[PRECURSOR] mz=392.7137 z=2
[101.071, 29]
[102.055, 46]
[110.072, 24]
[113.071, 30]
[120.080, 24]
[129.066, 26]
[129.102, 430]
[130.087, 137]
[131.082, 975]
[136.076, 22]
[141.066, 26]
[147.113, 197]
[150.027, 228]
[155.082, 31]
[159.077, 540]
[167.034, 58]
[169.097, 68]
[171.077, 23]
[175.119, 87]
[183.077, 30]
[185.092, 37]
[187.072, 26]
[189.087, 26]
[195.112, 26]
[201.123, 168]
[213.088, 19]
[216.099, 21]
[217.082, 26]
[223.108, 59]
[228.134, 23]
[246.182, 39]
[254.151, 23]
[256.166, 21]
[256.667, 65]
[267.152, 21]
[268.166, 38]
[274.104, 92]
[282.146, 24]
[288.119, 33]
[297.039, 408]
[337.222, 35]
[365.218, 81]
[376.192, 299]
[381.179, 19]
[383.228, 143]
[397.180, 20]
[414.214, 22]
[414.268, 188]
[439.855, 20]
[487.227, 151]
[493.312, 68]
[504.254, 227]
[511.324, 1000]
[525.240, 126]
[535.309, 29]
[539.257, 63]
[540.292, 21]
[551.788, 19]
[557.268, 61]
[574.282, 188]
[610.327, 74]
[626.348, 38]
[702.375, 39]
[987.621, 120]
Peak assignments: 147.113 (y1) | 246.182 (y2) | 414.268 (y4) | 511.324 (y5) | 256.166 (y5^2) | 626.348 (y6) | 159.077 (b2) | 274.104 (b3) | 129.102 (y1-H2O) | 130.087 (y1-NH3) | 141.066 (b2-H2O) | 131.082 (a2) | 169.097 (internal PA) | 185.092 (internal DP-CO) | 187.072 (internal AD) | 195.112 (internal PP) | 213.088 (internal DP) | 268.166 (internal PAV) | 365.218 (internal PPAV) | 381.179 (internal ADPP)
Proposed peptide: SADPPAVK (confident, 99%)
Modified residues: none; Theoretical neutral mass: 783.4127 Da; Precursor error: +0.2 ppm; Backbone bonds with an ion: 5 of 7; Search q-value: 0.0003; Residues whose order the peaks leave open: S1-A2, P5-A6

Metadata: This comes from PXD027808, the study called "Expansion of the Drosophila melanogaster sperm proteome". Species: Drosophila melanogaster. Sample conditions: strain: w1118; material: sperm from seminal vesicles; time: 7 days old; medium: cornmeal medium. Proteolytic enzyme: trypsin. Instrument = Q Exactive.